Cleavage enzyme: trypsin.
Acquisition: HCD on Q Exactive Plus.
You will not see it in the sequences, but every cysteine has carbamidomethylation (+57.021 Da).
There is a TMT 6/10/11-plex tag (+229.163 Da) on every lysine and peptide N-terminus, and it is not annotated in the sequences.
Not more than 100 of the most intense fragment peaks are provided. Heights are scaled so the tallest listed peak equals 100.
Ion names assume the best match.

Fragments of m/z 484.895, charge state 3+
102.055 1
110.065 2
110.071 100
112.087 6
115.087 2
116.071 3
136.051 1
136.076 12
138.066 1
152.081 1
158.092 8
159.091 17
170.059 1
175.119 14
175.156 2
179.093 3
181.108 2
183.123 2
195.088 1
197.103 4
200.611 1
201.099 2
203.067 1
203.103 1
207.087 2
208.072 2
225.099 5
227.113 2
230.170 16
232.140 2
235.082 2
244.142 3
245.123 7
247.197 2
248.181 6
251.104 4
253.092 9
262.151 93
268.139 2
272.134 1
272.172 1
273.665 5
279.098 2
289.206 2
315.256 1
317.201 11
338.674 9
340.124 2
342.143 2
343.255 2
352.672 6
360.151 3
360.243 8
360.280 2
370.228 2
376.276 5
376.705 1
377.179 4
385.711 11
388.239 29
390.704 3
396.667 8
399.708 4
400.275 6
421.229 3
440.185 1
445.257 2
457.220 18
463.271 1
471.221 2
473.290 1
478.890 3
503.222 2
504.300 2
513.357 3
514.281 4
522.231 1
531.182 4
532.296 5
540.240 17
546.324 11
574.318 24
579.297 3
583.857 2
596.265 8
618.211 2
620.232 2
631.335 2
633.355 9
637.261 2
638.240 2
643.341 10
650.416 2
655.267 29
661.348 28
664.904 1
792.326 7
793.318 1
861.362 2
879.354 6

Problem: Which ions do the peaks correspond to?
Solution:
175.119	y1
262.151	y2
377.179	y3
540.240	y4
655.267	y5
792.326	y6
396.667	y6 2+
879.354	y7
440.185	y7 2+
317.201	b1
388.239	b2
574.318	b3
661.348	b4
399.708	b5 2+
457.220	b6 2+
596.265	b8 2+
158.092	y1-NH3
244.142	y2-H2O
245.123	y2-NH3
360.151	y3-NH3
522.231	y4-H2O
637.261	y5-H2O
638.240	y5-NH3
370.228	b2-H2O
643.341	b4-H2O
390.704	b5-H2O 2+
289.206	a1
360.243	a2
546.324	a3
633.355	a4
478.890	precursor-H2O 3+
197.103	int(SH-CO)
203.067	int(DS)
207.087	int(SH-H2O)
225.099	int(SH)
251.104	int(DY-CO)
253.092	int(HD)
279.098	int(DY)
340.124	int(SHD)
531.182	int(HDYD)
110.071	immonium H
112.087	immonium R-NH3
136.076	immonium Y
159.091	immonium W
230.170	cleaved tag

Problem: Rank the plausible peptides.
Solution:
1) SAWSHDYDSR 0.99

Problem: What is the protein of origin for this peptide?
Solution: RNA-binding protein 7 (RBM7, F1NGK7), residues 256 to 265.

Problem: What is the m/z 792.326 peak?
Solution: It is y6 at m/z 792.326: the last 6 residues (HDYDSR), charge 1+.

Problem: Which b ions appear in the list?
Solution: b1, b2, b3, b4, b5, b6 and b8.

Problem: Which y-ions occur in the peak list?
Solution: y1, y2, y3, y4, y5, y6 and y7.